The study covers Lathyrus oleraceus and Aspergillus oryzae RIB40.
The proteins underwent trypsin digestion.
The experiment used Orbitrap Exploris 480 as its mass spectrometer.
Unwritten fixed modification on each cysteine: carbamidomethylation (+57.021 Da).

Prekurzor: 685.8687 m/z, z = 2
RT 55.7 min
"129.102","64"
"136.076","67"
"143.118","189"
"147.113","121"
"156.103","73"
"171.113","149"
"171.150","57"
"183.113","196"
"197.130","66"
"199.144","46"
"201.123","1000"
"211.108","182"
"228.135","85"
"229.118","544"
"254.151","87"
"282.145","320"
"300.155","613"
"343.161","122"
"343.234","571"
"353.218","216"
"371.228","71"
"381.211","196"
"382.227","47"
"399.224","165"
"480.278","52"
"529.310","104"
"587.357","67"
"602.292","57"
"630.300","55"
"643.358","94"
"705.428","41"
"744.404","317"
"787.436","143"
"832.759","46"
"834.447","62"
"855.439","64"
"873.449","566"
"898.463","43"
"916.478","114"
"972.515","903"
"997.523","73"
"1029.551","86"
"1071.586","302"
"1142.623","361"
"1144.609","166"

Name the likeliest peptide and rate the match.
EVAVVETNWPVK, 99%

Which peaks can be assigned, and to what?
147.113: y1
343.234: y3
529.310: y4
643.358: y5
744.404: y6
873.449: y7
972.515: y8
1071.586: y9
1142.623: y10
229.118: b2
300.155: b3
399.224: b4
129.102: y1-H2O
855.439: y7-H2O
211.108: b2-H2O
282.145: b3-H2O
381.211: b4-H2O
480.278: b5-H2O
201.123: a2
371.228: a4
143.118: int(VA-CO)
171.113: int(VA)
171.150: int(VV-CO)
197.130: int(PV)
199.144: int(VV)
Apparently also in the isolation window: LNDLEEALQQAK [z=2] - b2 228.135, b3 343.161, y7 787.436, y8 916.478, y9 1029.551